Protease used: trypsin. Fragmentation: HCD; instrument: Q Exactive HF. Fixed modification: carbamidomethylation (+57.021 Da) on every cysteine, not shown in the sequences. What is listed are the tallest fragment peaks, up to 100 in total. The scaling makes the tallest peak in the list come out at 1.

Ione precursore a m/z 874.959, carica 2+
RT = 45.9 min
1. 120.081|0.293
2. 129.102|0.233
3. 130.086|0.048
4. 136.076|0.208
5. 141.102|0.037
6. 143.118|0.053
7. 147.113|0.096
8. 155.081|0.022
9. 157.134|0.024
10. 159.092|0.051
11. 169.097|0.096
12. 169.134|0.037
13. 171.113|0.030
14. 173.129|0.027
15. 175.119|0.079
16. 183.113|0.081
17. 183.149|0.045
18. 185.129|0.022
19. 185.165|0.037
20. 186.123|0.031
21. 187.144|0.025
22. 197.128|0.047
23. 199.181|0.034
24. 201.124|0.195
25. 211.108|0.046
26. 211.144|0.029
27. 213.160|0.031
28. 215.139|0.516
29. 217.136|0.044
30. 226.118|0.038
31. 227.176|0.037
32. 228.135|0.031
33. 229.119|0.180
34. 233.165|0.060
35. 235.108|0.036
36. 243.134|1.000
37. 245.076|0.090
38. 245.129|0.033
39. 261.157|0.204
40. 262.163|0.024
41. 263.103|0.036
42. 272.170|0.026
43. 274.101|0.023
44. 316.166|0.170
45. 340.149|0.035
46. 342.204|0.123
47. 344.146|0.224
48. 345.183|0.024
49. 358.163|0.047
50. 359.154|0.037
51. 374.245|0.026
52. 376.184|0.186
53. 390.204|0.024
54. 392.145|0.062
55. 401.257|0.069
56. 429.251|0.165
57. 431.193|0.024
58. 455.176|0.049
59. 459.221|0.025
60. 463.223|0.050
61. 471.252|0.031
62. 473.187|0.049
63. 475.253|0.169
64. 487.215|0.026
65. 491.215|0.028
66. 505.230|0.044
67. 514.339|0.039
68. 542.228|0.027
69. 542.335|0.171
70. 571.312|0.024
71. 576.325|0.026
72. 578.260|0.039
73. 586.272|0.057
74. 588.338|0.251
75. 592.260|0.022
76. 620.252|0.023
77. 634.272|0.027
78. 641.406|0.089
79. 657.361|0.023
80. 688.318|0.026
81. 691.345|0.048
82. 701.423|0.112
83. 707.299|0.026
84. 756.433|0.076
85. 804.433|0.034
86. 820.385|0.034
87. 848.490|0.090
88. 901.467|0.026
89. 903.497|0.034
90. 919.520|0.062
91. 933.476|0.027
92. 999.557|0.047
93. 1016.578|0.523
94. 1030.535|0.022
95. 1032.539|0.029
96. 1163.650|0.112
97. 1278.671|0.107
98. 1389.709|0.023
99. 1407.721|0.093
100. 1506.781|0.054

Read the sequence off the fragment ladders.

The precursor m/z of 874.959 at charge 2+ translates to a neutral mass of 1747.903 Da.

The y ions, taken from the C-terminus, build up from water plus a proton (19.018):
y1 147.113: +128.095 = K
y2 261.157: +114.044 = N
y3 376.184: +115.027 = D
y4 475.253: +99.069 = V
y5 588.338: +113.085 = L/I
y6 701.423: +113.085 = L/I
y7 848.490: +147.067 = F
y8 919.520: +71.030 = A
y9 1016.578: +97.058 = P
y10 1163.650: +147.072 = F
y11 1278.671: +115.021 = D
y12 1407.721: +129.050 = E
y13 1506.781: +99.060 = V
End of the y ladder to MH+: 242.13 = a gap consistent with E + L/I, or K + N

We read the b series from the N-terminus, starting from a proton (1.007):
b2 243.134: +242.127 = a gap consistent with E + L/I, or K + N
b3 342.204: +99.070 = V
b4 471.252: +129.048 = E
b5 586.272: +115.020 = D

Together the steps give [gap 242.127]VEDFPAFLLVDNK, with each open stretch written as its mass. Any L could be I.

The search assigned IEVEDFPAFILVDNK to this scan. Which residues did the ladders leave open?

- IE: calculated 242.127, observed 242.127
Calculated mass 1747.903 Da; observed 1747.903 Da.

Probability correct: 0.99
Peak annotations:
m/z 147.11: y1
m/z 261.16: y2
m/z 376.18: y3
m/z 475.25: y4
m/z 588.34: y5
m/z 701.42: y6
m/z 848.49: y7
m/z 919.52: y8
m/z 1016.58: y9
m/z 1163.65: y10
m/z 1278.67: y11
m/z 1407.72: y12
m/z 1506.78: y13
m/z 243.13: b2
m/z 342.20: b3
m/z 471.25: b4
m/z 586.27: b5
m/z 129.10: y1-H2O
m/z 130.09: y1-NH3
m/z 359.15: y3-NH3
m/z 571.31: y5-NH3
m/z 999.56: y9-NH3
m/z 1389.71: y12-H2O
m/z 215.14: a2
m/z 141.10: int. PA-CO
m/z 169.10: int. PA
m/z 185.17: int. LV-CO
m/z 199.18: int. IL-CO
m/z 201.12: int. EV-CO
m/z 211.11: int. EV-H2O
m/z 213.16: int. LV
m/z 217.14: int. FP-CO
m/z 227.18: int. IL
m/z 229.12: int. EV
m/z 235.11: int. DF-CO
m/z 245.08: int. ED
m/z 245.13: int. FP
m/z 263.10: int. DF
m/z 316.17: int. FPA
m/z 340.15: int. EVE-H2O
m/z 344.15: int. VED
m/z 358.16: int. EVE
m/z 374.25: int. FIL
m/z 392.15: int. EDF
m/z 429.25: int. PAFI
m/z 431.19: int. DFPA
m/z 473.19: int. EVED
m/z 491.22: int. VEDF
m/z 542.34: int. PAFIL
m/z 641.41: int. PAFILV
m/z 120.08: imm(F)